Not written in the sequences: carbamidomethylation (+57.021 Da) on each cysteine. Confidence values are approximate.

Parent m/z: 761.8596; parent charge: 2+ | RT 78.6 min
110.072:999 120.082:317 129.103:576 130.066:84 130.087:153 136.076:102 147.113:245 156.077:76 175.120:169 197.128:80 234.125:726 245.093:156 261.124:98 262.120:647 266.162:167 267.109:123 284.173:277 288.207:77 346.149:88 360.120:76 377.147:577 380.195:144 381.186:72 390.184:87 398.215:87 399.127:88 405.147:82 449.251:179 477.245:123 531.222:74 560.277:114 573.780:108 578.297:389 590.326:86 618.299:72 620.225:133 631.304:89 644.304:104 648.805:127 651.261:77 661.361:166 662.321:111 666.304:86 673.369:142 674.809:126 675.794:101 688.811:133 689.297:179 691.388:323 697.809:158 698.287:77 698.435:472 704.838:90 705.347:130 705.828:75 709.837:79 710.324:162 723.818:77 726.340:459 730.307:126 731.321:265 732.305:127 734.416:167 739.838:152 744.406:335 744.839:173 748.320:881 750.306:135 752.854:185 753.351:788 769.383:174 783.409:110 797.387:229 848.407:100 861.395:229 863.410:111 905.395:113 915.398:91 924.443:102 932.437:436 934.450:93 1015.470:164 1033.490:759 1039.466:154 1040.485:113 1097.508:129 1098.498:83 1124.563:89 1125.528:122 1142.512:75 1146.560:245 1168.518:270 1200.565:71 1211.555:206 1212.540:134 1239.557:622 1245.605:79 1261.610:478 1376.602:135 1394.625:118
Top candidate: unknown
Measured neutral mass: 1521.705 Da

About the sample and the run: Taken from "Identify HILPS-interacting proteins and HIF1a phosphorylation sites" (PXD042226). Sample species: Homo sapiens. Conditions of this sample: material: RNA pull-down eluate; treatment: bait: biotinylated sense HILPS RNA. Cleavage enzyme: trypsin. MS/MS on Q Exactive, fragmentation by HCD.